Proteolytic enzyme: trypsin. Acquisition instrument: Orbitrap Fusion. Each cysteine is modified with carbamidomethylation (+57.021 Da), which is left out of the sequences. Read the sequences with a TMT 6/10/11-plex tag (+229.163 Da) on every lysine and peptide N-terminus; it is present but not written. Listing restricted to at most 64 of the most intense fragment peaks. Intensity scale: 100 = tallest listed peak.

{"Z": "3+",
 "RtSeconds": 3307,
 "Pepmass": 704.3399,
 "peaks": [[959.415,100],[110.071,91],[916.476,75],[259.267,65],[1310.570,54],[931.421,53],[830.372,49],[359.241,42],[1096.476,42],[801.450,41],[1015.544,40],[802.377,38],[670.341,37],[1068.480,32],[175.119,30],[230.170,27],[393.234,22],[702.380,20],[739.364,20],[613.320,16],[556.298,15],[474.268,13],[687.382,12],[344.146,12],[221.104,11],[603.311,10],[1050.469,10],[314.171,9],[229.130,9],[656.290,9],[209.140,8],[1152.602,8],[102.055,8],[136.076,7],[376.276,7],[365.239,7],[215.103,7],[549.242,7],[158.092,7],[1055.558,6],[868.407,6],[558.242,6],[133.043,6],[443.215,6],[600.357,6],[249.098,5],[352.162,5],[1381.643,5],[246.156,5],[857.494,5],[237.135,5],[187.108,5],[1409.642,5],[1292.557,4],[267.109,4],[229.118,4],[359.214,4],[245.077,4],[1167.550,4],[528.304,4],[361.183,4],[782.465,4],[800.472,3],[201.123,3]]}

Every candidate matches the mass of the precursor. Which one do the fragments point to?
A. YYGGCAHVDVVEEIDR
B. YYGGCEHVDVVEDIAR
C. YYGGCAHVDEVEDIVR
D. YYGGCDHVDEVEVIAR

Answer: B, YYGGCEHVDVVEDIAR. The b and y ion matches total 6 for A, 19 for B, 6 for C and 8 for D.

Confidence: 99%
Peak identities:
959.415 b6
110.071 Imm-H
916.476 y8
1310.570 b9
931.421 a6
830.372 b5
359.241 y3
1096.476 b7
801.450 y7
1015.544 y9
802.377 a5
670.341 b4
1068.480 a7
175.119 y1
230.170 tag ion
393.234 b1
702.380 y6
613.320 b3
556.298 b2
474.268 y4
344.146 internal VED
603.311 y5
314.171 internal VDV
229.130 y2-NH3
209.140 internal HV-CO
1152.602 y10
102.055 Imm-E
136.076 Imm-Y
365.239 a1
215.103 internal VD
158.092 y1-NH3
133.043 Imm-C(cam)
443.215 internal DVVE
249.098 internal EH-H2O
352.162 internal HVD
1381.643 a10
246.156 y2
237.135 internal HV
187.108 internal VD-CO
1409.642 b10
1292.557 b9-H2O
267.109 internal EH
229.118 internal VE
245.077 internal ED
528.304 a2
201.123 internal VE-CO